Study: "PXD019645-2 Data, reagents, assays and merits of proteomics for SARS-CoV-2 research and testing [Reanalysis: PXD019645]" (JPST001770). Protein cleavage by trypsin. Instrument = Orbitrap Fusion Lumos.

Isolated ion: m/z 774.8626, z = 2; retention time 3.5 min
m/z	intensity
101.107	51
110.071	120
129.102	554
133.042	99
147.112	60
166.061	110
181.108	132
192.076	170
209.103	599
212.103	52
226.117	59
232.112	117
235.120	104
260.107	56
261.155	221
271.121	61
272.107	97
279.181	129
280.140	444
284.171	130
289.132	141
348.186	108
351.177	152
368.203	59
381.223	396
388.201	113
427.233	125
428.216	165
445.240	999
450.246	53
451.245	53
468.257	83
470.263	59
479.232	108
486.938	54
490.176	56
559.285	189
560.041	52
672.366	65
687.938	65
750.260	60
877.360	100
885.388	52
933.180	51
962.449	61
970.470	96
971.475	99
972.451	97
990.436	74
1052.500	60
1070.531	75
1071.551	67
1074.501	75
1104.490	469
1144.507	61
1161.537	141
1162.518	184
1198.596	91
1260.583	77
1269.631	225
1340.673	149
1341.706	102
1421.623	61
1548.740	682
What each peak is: y1 +K at 147.112, y2 +N at 261.155, y3 +S at 348.186, y4 +P at 445.240, y5 +N at 559.285, y6 +L at 672.366, y9 +C[+57.0215]QN at 1074.501, y10 +S at 1161.537, y11 +V at 1260.583, b2 +KC[+57.0215] at 289.132, b3 +V at 388.201, b7 at 877.360, b8 +L at 990.436, b9 +N at 1104.490, y1-H2O at 129.102, y4-H2O at 427.233, y4-NH3 at 428.216, y10-NH3 at 1144.507, b2-H2O at 271.121, b2-NH3 at 272.107, b8-H2O at 972.451, a1 at 101.107, a8 at 962.449, imm. C(cam) at 133.042
Potential peptides:
1. KC[+57.0215]VSC[+57.0215]QNLNPSNK (confident, 99%)
PTMs: carbamidomethylation on C2 and carbamidomethylation on C5
Formula: C61H105N21O22S2
Theoretical neutral mass: 1547.7184 Da
Precursor mass error: -5.0 ppm
Share of listed intensity explained: 43%
Cleavages seen: 9 of 12
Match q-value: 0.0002
Neutral mass: 1547.711 Da
Stretches of unproven order: K1-C2, C5-N7